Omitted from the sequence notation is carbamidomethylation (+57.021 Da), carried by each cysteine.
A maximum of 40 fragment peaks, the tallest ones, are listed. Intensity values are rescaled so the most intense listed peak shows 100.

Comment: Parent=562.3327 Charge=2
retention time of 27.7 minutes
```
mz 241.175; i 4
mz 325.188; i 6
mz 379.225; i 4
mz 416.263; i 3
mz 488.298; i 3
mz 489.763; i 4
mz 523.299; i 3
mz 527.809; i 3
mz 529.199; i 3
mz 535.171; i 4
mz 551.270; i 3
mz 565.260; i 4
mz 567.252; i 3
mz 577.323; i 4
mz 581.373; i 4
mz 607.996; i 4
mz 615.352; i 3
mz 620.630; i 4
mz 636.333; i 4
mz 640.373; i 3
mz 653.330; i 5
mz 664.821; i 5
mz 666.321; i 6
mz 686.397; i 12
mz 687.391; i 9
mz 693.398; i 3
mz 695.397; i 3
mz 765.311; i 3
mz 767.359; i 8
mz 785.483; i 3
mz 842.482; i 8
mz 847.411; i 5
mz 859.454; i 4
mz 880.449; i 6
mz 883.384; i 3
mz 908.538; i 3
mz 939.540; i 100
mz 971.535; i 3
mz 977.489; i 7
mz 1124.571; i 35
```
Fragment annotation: 939.540 y10; 686.397 y7; 842.482 y9; 325.188 int PGVA; 416.263 y4
Candidate sequences:
* ALPGVAQAVAAR [very likely]
Modifications: none
Monoisotopic mass: 1122.6509 Da
Error: -0.1 ppm
Cleavages seen: 4 of 11
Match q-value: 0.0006
Precursor neutral mass: 1122.651 Da

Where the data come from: Taxon: Chlamydomonas reinhardtii. Cleaved with trypsin. Mass spectrometer used: Q Exactive.